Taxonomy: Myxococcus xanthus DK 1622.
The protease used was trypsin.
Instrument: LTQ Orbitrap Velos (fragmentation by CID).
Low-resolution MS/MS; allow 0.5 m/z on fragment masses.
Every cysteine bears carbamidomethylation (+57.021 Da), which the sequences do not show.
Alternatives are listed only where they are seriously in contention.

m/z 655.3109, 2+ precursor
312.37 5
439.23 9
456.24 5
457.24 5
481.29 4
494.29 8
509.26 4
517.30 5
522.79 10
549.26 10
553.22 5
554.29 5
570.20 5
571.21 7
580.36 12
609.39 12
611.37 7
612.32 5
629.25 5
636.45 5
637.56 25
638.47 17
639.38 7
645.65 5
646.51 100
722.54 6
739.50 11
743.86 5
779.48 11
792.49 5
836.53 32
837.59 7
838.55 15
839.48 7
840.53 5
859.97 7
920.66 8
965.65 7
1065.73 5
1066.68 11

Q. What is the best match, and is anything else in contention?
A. QDTEGGLDFTVK - 0.90

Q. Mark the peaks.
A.
b_4-H2O	456.24
y_4	494.29
b_6-H2O	570.20
b_6-NH3	571.21
y_5	609.39
p-H2O(2+)	646.51
y_6	722.54
y_7	779.48
y_8	836.53
y_8 iso1	837.59
y_9	965.65
y_10	1066.68

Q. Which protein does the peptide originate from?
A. Membrane protein (MXAN_6083, Q1CZF5), residues 177 to 188.

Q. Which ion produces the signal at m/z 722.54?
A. The peak at m/z 722.54 belongs to y_6, i.e. the last 6 residues (LDFTVK), charge 1+.